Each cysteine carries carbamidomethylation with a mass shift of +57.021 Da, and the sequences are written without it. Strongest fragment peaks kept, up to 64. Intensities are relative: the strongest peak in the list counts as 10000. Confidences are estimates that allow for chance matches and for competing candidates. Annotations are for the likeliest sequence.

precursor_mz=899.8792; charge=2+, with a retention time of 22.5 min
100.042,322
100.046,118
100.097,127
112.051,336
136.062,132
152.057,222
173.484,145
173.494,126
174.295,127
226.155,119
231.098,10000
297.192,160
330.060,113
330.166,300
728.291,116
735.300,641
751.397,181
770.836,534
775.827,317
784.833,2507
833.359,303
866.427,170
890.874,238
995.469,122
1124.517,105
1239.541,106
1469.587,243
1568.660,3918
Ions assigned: 231.098 -> y2 +PD; 330.166 -> y3 +V; 297.192 -> b3 +APK; 751.397 -> b7; 866.427 -> b8 +D; 995.469 -> b9 +E; 1124.517 -> b10 +E; 1239.541 -> b11 +D; 1469.587 -> b13 +DD; 735.300 -> b13^2+; 1568.660 -> b14 +V; 784.833 -> b14^2+; 833.359 -> b15^2+ +P; 775.827 -> b14-18^2+; 890.874 -> prec-18^2+; 226.155 -> PK internal
Peptide: APKPEDIDEEDDDVPD - near certain, 99%
Chemical formula: C74H111N17O35 | Precursor error: +0.6 ppm | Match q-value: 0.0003 | Source protein: Transcription factor BTF3 homolog 4 (BTF3L4, Q96K17) | Location: 129-144 | Cleavage: one end was not made by the enzyme | Order not shown by the fragments: A1-K3, P4-I7

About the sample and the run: The sample is from Homo sapiens. The sample: strain: SH-SY5Y; material: conditioned culture medium (secretome); genotype: wild type; medium: serum-free RPMI. Enzymatic digestion was performed using trypsin. Fragmentation by HCD; spectra measured on Orbitrap Fusion.